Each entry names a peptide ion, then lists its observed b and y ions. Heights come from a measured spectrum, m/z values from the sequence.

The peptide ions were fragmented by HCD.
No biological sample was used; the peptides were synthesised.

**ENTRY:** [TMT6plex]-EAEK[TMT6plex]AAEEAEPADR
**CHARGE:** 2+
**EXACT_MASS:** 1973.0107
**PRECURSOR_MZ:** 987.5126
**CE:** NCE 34
ProductMz	I	annotation
175.119	989	y1
290.146	40	y2
359.213	150	b1
361.183	20	y3
430.250	70	b2
458.236	999	y4
559.292	110	b3
587.278	60	y5
594.337	20	b7 2+
658.315	260	y6
658.859	40	b8 2+
694.377	60	b9 2+
708.370	160	y11 2+
758.898	160	b10 2+
772.891	20	y12 2+
787.358	160	y7
807.425	20	b11 2+
808.410	250	y13 2+
842.943	20	b12 2+
900.457	200	b13 2+
916.401	30	y8
1187.667	100	b7
1316.710	100	b8
1387.747	40	b9
1415.733	30	y11
1516.790	160	b10
1799.906	50	b13

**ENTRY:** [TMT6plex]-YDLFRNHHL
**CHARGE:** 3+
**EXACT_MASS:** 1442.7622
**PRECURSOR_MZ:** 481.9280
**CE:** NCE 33
ProductMz	I	annotation
132.102	40	y1
269.161	210	y2
393.234	20	b1
406.220	10	y3
412.220	50	y6 2+
462.761	70	b5 2+
468.762	80	y7 2+
508.260	260	b2
519.782	180	b6 2+
588.312	999	b7 2+
621.345	40	b3
656.841	90	b8 2+
768.413	10	b4
1038.557	20	b6

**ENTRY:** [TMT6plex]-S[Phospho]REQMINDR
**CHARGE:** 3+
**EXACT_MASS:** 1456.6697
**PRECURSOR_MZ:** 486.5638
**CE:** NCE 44
ProductMz	I	annotation
175.119	999	y1
290.146	70	y2
397.169	20	b1
404.189	300	y3
405.689	40	b4 2+
517.273	310	y4
531.261	20	y8 2+
584.773	40	b7 2+
648.313	170	y5
776.372	50	y6
905.415	40	y7

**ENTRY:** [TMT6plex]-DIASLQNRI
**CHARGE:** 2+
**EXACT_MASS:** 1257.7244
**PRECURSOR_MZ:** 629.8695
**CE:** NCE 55
ProductMz	I	annotation
132.102	10	y1
288.203	40	y2
345.197	999	b1
402.246	10	y3
458.281	350	b2
529.318	340	b3
616.350	220	b4
729.434	10	b5
801.458	60	y7

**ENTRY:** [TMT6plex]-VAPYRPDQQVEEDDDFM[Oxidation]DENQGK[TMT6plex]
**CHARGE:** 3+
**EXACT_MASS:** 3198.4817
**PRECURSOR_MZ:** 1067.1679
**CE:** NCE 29
ProductMz	I	annotation
329.239	70	b1
376.276	40	y1
400.276	70	b2
408.750	20	b5 2+
433.297	90	y2
514.790	240	b7 2+
561.356	40	y3
578.819	20	b8 2+
642.849	20	b9 2+
660.392	10	b4
675.399	70	y4
692.383	30	b10 2+
756.904	50	b11 2+
804.441	90	y5
816.493	20	b5
821.425	30	b12 2+
878.939	100	b13 2+
919.468	50	y6
936.452	100	b14 2+
993.966	140	b15 2+
1028.573	50	b7
1066.504	10	y7
1067.500	999	b16 2+
1198.531	30	b18 2+
1213.572	30	y8
1328.599	20	y9
1352.088	10	y20 2+
1400.614	10	y21 2+
1436.132	20	y22 2+
1443.626	10	y10

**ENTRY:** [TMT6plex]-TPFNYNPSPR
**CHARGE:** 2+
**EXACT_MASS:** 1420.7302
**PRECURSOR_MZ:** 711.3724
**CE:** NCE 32
ProductMz	I	annotation
175.119	70	y1
272.172	90	y2
331.218	739	b1
456.257	190	y4
546.267	50	y9 2+
570.299	70	y5
575.339	70	b3
689.382	490	b4
733.363	80	y6
847.406	100	y7
852.445	120	b5
966.488	270	b6
994.474	80	y8
1063.541	10	b7
1091.527	999	y9
1150.573	80	b8
1247.626	50	b9

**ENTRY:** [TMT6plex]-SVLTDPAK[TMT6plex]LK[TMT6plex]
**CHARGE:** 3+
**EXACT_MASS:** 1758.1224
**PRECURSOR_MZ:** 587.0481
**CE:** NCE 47
ProductMz	I	annotation
317.202	999	b1
376.276	619	y1
416.271	849	b2
423.812	90	y3 2+
459.331	90	y4 2+
489.360	440	y2
507.857	949	y5 2+
529.355	400	b3
565.371	30	y6 2+
615.895	30	y7 2+
630.402	170	b4
635.892	60	b8 2+
745.429	889	b5
913.519	30	b7
917.655	40	y4
1014.708	130	y5
1129.734	20	y6